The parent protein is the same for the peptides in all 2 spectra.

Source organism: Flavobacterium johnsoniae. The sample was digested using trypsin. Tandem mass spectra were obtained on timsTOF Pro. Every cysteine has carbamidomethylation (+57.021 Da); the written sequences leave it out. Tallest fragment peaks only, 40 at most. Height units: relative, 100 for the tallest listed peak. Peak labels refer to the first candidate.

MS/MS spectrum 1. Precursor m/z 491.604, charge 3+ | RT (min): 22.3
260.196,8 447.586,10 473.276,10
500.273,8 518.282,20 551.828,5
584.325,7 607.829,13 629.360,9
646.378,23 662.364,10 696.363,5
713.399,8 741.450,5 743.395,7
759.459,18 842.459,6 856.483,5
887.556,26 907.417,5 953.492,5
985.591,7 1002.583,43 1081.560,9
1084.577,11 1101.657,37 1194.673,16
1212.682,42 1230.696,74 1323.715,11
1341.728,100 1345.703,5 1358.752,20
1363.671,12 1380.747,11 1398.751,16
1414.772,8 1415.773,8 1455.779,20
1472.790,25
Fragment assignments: y2 (260.196), y4-H2O (500.273), y4 (518.282), y5 (646.378), y6-H2O (741.450), y6 (759.459), y7 (887.556), y8 (1002.583), y9 (1101.657), y10-H2O (1212.682), y10 (1230.696), y11-NH3 (1341.728), y11 (1358.752), y12-NH3 (1398.751), y12 (1415.773), precursor (1472.790)
Best candidate: GGQEVDKLKEELK (prob. 99%)

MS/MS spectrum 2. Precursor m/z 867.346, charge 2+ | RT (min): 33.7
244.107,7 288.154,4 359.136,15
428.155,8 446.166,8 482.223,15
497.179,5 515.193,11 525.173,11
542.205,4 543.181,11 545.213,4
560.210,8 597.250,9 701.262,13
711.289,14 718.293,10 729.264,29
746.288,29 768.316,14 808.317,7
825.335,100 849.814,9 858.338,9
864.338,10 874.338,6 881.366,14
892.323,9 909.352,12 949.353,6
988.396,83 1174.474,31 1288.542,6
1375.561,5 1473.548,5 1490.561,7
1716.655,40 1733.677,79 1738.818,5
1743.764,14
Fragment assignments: b2 (244.107), b3 (359.136), b4-H2O (428.155), b4 (446.166), y4 (482.223), b5-H2O (542.205), b5-NH3 (543.181), b5 (560.210), y5 (597.250), y6 (711.289), a6 (718.293), b6-NH3 (729.264), b6 (746.288), y7 (768.316), y8-NH3 (808.317), y8 (825.335), precursor-H2O^2 (858.338), b7-NH3 (892.323), b7 (909.352), b8-NH3 (949.353), y9 (988.396), y10 (1174.474), y12 (1375.561), y13-NH3 (1473.548), y13 (1490.561), precursor (1733.677)
Best candidate: GWDSNWYGGNDYGDK (prob. 99%)

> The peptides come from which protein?
Small ribosomal subunit protein uS3 (rpsC, A5FMZ4).

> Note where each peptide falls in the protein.
GWDSNWYGGNDYGDK (17-31), GGQEVDKLKEELK (79-91).

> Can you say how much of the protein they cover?
Coverage by residue: 28 of 252 (11%).